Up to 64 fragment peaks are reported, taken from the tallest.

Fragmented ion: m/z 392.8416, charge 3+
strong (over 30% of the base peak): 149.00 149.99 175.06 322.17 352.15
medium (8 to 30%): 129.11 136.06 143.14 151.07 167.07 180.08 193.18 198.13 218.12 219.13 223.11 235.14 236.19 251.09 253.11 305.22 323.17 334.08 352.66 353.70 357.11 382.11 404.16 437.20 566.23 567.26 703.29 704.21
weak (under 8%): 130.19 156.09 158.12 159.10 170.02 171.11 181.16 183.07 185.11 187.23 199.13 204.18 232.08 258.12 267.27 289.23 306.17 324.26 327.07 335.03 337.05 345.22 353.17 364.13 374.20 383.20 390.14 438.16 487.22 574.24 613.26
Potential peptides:
1) NDMLHEDFR, probability 99%
Mods: none | Molecular formula: C49H73N15O17S | Calculated monoisotopic mass: 1175.5030 Da | Precursor mass error: +0.0 ppm | Intensity explained: 30% | Backbone bonds with an ion: 5 of 8 | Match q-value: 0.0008 | Source protein: Glycosyl transferase, family 2 (Tery_3434, Q10YZ7) | Protein's organism: Trichodesmium erythraeum | Precursor neutral mass: 1175.503 Da
Fragment ions:
175.06 → y1
322.17 → y2
437.20 → y3
219.13 → y3++
566.23 → y4
703.29 → y5
352.15 → y5++
158.12 → y1-NH3

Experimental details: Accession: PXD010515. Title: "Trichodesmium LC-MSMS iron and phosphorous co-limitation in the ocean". The specimen is from Trichodesmium erythraeum IMS101. The sample: strain: IMS101. Proteins were digested with trypsin. Mass spectrometer: Orbitrap Fusion. Fragments were measured at unit resolution, so match them within 0.5 m/z.